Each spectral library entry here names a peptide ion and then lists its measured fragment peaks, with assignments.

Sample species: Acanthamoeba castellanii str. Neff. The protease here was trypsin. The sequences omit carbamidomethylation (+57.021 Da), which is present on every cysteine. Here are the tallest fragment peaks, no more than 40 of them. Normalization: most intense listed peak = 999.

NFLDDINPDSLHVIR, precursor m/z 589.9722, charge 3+
110.072 = 57 <imm H>
120.081 = 310 <imm F>
129.102 = 65
130.065 = 53
136.076 = 72
147.113 = 29
159.092 = 37
175.087 = 38
175.119 = 103 <y1>
176.020 = 61
178.054 = 35
201.124 = 63 <internal SL>
210.026 = 199
217.098 = 84
228.135 = 38 <internal IN>
229.119 = 58 <internal LD>
233.165 = 34
234.124 = 404 <a2>
241.155 = 43
262.119 = 122 <b2>
288.203 = 46 <y2>
341.219 = 36
344.145 = 159 <internal LDD>
375.203 = 33 <b3>
387.272 = 40 <y3>
429.234 = 21
459.761 = 20 <y8-H2O^2>
524.330 = 99 <y4>
663.382 = 52
724.452 = 183 <y6>
817.400 = 22
838.408 = 26
839.402 = 80
905.583 = 42
936.528 = 999 <y8>
938.504 = 74
939.479 = 24
1050.571 = 352 <y9>
1061.531 = 20
1376.684 = 33 <y12-NH3>
ID confidence: very strong, 99%

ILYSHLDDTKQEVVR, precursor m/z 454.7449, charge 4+
110.072 = 363 <imm H>
120.081 = 168
129.102 = 802
136.076 = 676 <imm Y>
175.119 = 387 <y1>
185.129 = 208
199.181 = 473 <a2>
210.025 = 475
212.021 = 143
223.987 = 173
225.098 = 215 <internal SH>
241.997 = 638
243.992 = 420
249.160 = 269
373.257 = 169 <y3>
481.204 = 161 <internal HLDD>
488.320 = 234
502.299 = 405 <y4>
523.263 = 249
546.288 = 232
612.343 = 164 <y5-H2O>
613.333 = 179 <y5-NH3>
625.377 = 748
626.281 = 386
630.357 = 999 <y5>
636.347 = 248
709.354 = 219
724.447 = 479
731.298 = 198
758.456 = 173 <y6>
795.482 = 232
859.492 = 563 <y7>
907.457 = 294
908.578 = 482
1089.550 = 422 <y9>
1202.632 = 562 <y10>
1339.699 = 656 <y11>
1426.729 = 989 <y12>
1589.773 = 161
1589.798 = 169 <y13>
ID confidence: very strong, 99%

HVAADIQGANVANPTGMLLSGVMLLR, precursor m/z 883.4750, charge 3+
110.072 = 102 <imm H>
120.081 = 77
129.103 = 87
171.112 = 84 <internal VA>
175.119 = 90 <y1>
178.053 = 79
210.025 = 739
237.135 = 89 <b2>
396.159 = 334
407.194 = 80
432.222 = 110 <b9^2>
489.243 = 94 <b10^2>
494.236 = 110 <b5>
509.243 = 641
532.323 = 96 <y4>
607.316 = 285 <b6>
631.816 = 85
688.414 = 445 <y6>
694.385 = 129 <y13^2>
735.375 = 178 <b7>
761.382 = 88
775.449 = 836 <y7>
776.898 = 180
792.386 = 511 <b8>
863.431 = 137 <b9>
888.529 = 672 <y8>
977.467 = 353 <b10>
1001.617 = 219 <y9>
1076.548 = 999 <b11>
1147.570 = 204 <b12>
1189.660 = 458 <y11>
1261.615 = 539 <b13>
1387.787 = 656 <y13>
1388.755 = 705
1414.417 = 134
1423.902 = 113
1502.808 = 183
1559.108 = 126
1573.817 = 139
2048.044 = 124
ID confidence: very strong, 99%